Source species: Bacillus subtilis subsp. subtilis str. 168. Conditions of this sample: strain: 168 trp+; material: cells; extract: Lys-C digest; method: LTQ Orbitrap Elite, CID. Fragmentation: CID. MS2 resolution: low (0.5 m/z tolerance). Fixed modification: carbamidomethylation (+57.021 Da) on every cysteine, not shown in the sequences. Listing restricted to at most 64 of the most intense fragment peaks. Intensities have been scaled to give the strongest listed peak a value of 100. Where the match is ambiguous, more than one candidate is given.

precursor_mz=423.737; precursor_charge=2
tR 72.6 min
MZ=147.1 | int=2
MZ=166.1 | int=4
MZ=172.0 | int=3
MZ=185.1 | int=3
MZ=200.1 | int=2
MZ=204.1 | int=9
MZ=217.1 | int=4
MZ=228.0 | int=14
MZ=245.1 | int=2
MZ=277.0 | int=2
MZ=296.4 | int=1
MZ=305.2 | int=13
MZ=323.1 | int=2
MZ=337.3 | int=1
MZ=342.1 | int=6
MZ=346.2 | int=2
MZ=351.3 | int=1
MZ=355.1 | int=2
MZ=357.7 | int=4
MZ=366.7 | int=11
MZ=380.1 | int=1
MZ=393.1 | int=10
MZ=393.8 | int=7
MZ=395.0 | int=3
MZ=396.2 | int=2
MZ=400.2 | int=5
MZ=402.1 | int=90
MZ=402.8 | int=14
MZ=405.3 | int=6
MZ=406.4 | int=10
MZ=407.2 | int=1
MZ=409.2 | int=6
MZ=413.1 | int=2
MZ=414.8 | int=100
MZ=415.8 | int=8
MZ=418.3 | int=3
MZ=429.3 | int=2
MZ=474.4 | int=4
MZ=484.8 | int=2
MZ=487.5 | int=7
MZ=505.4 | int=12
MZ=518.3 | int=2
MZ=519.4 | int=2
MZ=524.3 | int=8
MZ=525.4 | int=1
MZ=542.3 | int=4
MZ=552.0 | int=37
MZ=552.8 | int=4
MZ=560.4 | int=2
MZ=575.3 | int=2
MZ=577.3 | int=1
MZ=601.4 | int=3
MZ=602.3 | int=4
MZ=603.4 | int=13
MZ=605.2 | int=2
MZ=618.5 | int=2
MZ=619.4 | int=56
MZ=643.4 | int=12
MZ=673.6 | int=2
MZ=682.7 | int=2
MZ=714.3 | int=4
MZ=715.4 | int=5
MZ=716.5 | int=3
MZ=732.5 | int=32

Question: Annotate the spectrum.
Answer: 147.1: y1+; 204.1: y2+; 228.0: b2+; 305.2: y3+; 342.1: b3+; 366.7: y7++; 400.2: y4-H2O+; 414.8: precursor-H2O++; 418.3: y4+; 429.3: b4+; 505.4: y5+; 524.3: b5-H2O+; 542.3: b5+; 601.4: y6-H2O+; 602.3: y6-NH3+; 619.4: y6+; 643.4: b6+; 715.4: y7-NH3+; 732.5: y7+

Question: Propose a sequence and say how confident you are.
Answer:
#1 [+43.0058]-ALNSLTGK, probability 85%

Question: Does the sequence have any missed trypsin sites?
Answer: The peptide contains none.

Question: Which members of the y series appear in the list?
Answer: y1, y2, y3, y4, y5, y6 and y7.

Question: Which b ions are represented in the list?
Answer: b2, b3, b4, b5 and b6.

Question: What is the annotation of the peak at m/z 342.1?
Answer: The peak at m/z 342.1 is b3+: the first 3 residues (ALN), charge 1+.